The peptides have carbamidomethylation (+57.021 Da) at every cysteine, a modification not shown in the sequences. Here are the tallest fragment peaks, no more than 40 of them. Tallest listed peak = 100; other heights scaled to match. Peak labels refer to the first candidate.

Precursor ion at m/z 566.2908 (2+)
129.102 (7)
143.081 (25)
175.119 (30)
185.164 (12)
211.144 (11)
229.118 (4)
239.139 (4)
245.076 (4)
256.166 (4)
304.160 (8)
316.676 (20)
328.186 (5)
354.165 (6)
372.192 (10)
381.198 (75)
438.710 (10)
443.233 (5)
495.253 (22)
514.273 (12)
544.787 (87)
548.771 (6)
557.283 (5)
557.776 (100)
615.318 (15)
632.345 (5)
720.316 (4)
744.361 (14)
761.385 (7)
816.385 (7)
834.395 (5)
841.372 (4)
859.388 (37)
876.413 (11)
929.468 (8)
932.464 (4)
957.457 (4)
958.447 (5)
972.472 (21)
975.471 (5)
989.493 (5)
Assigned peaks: y1 +R = 175.12 | y2 +E = 304.16 | y5 +TAR = 632.35 | y5++ = 316.68 | y6 +E = 761.39 | y6++ = 381.20 | y7 +D = 876.41 | y7++ = 438.71 | y8 +L = 989.49 | y8++ = 495.25 | b1 +(+43.01)-V = 143.08 | b2 +L = 256.17 | b8 = 957.46 | y3-NH3 = 443.23 | y4-NH3 = 514.27 | y5-NH3 = 615.32 | y6-NH3 = 744.36 | y6-H2O++ = 372.19 | y7-NH3 = 859.39 | y8-NH3 = 972.47 | a8 = 929.47 | p-H2O++ = 557.28 | p-NH3++ = 557.78 | internal-LD = 229.12 | internal-DE = 245.08
Candidates, best first: {"(+43.01)-VLDETARER": 0.99}
Chemical formula: C45H78N16O18 | Monoisotopic mass: 1130.5680 Da | Error: -0.8 ppm | Explained intensity: 73% | Measured neutral mass: 1130.567 Da | Order not fixed by the main ion series: T5-R7

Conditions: Organism: Homo sapiens. Sample conditions: clinical group: histologically normal; time: fetal; material: testis; extract: basic reversed-phase peptide fractionation; method: basic reversed-phase fractionation, LTQ Orbitrap Elite; fraction: 07. Digest: trypsin. Tandem mass spectra were obtained by HCD.